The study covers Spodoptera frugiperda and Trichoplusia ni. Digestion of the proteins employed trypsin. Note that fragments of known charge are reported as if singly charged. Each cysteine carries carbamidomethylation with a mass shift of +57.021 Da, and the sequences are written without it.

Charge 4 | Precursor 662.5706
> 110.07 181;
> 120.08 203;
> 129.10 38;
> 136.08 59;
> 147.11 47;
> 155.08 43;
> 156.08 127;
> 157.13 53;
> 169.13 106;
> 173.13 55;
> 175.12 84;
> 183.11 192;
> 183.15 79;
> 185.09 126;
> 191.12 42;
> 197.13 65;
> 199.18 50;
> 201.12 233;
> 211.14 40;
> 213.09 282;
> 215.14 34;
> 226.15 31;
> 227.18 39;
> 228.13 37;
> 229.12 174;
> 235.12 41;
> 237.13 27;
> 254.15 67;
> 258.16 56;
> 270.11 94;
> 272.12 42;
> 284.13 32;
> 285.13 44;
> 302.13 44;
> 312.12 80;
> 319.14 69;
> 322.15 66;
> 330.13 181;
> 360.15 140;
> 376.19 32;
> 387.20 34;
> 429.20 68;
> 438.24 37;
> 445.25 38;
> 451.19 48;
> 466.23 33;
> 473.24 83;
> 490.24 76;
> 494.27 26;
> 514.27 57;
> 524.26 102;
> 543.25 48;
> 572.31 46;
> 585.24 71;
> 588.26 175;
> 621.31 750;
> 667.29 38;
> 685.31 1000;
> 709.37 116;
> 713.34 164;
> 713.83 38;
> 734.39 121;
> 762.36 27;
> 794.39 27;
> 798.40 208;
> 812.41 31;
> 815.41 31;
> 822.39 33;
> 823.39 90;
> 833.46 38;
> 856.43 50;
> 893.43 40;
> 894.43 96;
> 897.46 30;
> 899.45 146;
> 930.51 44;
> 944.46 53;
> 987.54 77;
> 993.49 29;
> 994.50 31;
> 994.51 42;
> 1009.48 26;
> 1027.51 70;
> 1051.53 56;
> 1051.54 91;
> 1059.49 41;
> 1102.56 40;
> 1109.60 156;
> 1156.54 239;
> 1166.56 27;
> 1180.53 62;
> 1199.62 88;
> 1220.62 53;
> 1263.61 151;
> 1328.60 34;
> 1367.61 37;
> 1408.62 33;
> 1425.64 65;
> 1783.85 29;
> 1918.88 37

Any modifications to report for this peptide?
Yep: oxidation on M22.

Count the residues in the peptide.
The peptide has 23 residues.

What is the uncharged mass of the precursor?
2646.253 Da, found by subtracting 1.00728 from the m/z and multiplying the difference by 4.

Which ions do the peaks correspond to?
y1+ (175.12), y2+ (322.15), y3+ (451.19), y5+ (685.31), y6+ (798.40), y7+ (897.46), y8+ (994.51), y9+ (1051.54), y10+ (1166.56), y11+ (1263.61), b2+ (229.12), y2-CH4SO+ (258.16), y3-CH4SO+ (387.20), y4-CH4SO+ (524.26), y5-CH4SO+ (621.31), y5-H2O+ (667.29), y6-CH4SO+ (734.39), y9-CH4SO+ (987.54), y10-CH4SO+ (1102.56), y11-CH4SO+ (1199.62), y16-CH4SO+ (1783.85), b12-NH3+ (1367.61), a2+ (201.12), int. GPV (254.15), int. PDG (270.11), int. FGN (319.14), int. PDF (360.15), int. DFL (376.19), int. PDGPV (466.23), int. PDFL (473.24), int. PDFLV (572.31), int. PDFLVH (709.37), imm. H (110.07), imm. F (120.08)

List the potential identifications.
LDPDFLVHFGNEPDGPVLPHEM[+15.9949]R
Certainty: 99%
Also possible: none

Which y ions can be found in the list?
y1, y2, y3, y5, y6, y7, y8, y9, y10 and y11.

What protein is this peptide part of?
SFRICE_013857 (SFRICE_013857, A0A2H1WN87, Spodoptera frugiperda), residues 440 to 462 (not unique: other genes encoding it, 1).

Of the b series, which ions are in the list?
b2.

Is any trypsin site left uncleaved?
No, none.